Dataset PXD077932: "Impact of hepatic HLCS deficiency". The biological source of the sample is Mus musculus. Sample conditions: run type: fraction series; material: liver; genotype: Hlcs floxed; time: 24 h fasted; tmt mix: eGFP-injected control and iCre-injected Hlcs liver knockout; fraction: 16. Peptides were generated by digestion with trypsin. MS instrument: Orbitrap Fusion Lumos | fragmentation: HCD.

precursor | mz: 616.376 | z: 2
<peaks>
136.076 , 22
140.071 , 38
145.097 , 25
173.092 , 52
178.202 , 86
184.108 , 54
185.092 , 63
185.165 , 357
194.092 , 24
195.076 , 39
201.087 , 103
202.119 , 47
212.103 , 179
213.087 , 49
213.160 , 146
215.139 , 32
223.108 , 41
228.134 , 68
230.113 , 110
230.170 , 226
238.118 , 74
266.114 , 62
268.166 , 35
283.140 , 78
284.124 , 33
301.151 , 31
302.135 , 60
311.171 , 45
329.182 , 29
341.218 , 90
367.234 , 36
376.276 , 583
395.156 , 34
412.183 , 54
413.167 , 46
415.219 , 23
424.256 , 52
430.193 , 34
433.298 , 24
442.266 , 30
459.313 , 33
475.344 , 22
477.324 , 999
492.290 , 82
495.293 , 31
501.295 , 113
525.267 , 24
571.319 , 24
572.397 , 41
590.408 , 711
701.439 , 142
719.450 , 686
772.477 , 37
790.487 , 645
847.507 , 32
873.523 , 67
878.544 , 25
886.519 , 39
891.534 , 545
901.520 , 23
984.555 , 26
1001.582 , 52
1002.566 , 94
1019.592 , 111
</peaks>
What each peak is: 376.276 (y1+); 477.324 (y2+); 590.408 (y3+); 719.450 (y4+); 790.487 (y5+); 891.534 (y6+); 1019.592 (y7+); 213.160 (b2+); 341.218 (b3+); 442.266 (b4+); 459.313 (y2-H2O+); 572.397 (y3-H2O+); 701.439 (y4-H2O+); 772.477 (y5-H2O+); 873.523 (y6-H2O+); 1001.582 (y7-H2O+); 1002.566 (y7-NH3+); 501.295 (y7-H2O++); 424.256 (b4-H2O+); 495.293 (b5-H2O+); 185.165 (a2+); 145.097 (internal TA-CO); 173.092 (internal TA); 201.087 (internal AE); 202.119 (internal QT-CO); 212.103 (internal QT-H2O); 215.139 (internal LT); 228.134 (internal VQ); 230.113 (internal QT); 283.140 (internal QTA-H2O); 284.124 (internal TAE-H2O); 301.151 (internal QTA); 302.135 (internal TAE); 311.171 (internal VQT-H2O); 329.182 (internal VQT); 415.219 (internal TAEL); 430.193 (internal QTAE); 230.170 (whole tag)
Peptide matches:
- LVQTAELTK(tmt), 99%
Chemical formula: C52[13C]4H99N12[15N]O17
Calculated monoisotopic mass: 1230.7386 Da
Share of listed intensity explained: 86%
Cleavages seen: 7 of 8
Order not fixed by the main ion series: L1-V2